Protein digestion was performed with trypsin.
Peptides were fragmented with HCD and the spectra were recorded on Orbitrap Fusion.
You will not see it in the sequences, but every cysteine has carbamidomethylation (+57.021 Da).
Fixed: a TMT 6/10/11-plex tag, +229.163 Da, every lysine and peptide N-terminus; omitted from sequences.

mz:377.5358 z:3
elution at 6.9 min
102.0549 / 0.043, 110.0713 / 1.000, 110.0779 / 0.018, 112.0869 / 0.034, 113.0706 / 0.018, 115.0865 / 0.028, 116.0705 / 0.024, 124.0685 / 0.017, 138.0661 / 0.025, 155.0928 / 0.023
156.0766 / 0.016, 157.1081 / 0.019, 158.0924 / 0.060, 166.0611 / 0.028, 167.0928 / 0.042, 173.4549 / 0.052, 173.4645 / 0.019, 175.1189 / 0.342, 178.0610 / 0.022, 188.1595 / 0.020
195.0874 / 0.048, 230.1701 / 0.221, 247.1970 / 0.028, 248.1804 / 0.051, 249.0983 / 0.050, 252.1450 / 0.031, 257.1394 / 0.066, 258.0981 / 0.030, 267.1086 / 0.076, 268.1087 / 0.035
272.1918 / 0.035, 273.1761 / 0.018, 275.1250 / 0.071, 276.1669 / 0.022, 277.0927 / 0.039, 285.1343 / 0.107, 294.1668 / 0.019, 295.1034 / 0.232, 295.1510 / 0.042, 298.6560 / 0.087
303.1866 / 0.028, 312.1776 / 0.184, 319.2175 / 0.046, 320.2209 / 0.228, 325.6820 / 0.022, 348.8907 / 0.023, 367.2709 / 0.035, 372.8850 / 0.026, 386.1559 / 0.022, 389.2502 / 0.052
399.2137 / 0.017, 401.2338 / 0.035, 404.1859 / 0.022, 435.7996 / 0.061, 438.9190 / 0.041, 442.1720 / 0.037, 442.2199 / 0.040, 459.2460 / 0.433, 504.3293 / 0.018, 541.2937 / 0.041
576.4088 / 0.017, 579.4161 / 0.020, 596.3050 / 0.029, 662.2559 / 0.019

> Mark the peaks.
175.1189 -> y1, 276.1669 -> y2, 389.2502 -> y3, 401.2338 -> b2, 157.1081 -> y1-18, 158.0924 -> y1-17, 541.2937 -> b4-64, 110.0713 -> H immonium, 112.0869 -> R-17 immonium, 230.1701 -> cleaved tag

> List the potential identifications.
GNM(ox)GHLTR
Reliability: very likely

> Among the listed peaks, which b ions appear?
b2.

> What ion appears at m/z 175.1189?
The ion at m/z 175.1189 is y1, corresponding to the last residue (R), charge 1+.